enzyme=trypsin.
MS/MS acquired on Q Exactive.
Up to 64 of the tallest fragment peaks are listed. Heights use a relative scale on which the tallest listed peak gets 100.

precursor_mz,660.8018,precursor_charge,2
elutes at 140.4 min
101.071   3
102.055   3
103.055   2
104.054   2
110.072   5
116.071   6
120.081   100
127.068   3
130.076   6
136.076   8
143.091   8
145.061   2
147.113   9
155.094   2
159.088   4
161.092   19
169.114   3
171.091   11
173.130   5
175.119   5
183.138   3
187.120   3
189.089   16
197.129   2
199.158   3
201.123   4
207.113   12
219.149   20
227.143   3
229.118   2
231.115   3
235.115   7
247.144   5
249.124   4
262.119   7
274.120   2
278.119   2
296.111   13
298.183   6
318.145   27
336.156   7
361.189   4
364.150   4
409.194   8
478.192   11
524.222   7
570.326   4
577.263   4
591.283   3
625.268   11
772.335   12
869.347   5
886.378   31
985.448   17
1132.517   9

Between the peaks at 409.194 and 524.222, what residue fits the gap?
Taking the difference yields 115.028, in agreement with aspartate (D), residue mass 115.027.

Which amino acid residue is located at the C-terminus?
Lysine, i.e. K.

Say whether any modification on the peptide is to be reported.
Yes, the peptide is modified: methylthio (MMTS) blocking on C10.

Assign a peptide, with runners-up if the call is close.
* TSFVNFTDIC[+45.9877]K 99%

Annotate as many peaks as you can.
120.081 F immonium; 886.378 y(7); 318.145 b(3)-18; 219.149 int FV-28; 161.092 a(2); 985.448 y(8); 189.089 b(2); 296.111 y(2); 772.335 y(6); 478.192 int NFTD; 625.268 y(5); 147.113 y(1); 1132.517 y(9); 409.194 y(3); 336.156 b(3); 262.119 int NF; 524.222 y(4); 869.347 y(7)-17; 247.144 int FV; 201.123 int DI-28; 364.150 int FTD; 361.189 int FVN; 249.124 int FT; 231.115 int FT-18; 229.118 int DI

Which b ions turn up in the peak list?
b2 and b3.

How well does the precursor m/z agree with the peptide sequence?
We calculate m/z 660.8018, so the error is 0.0 ppm.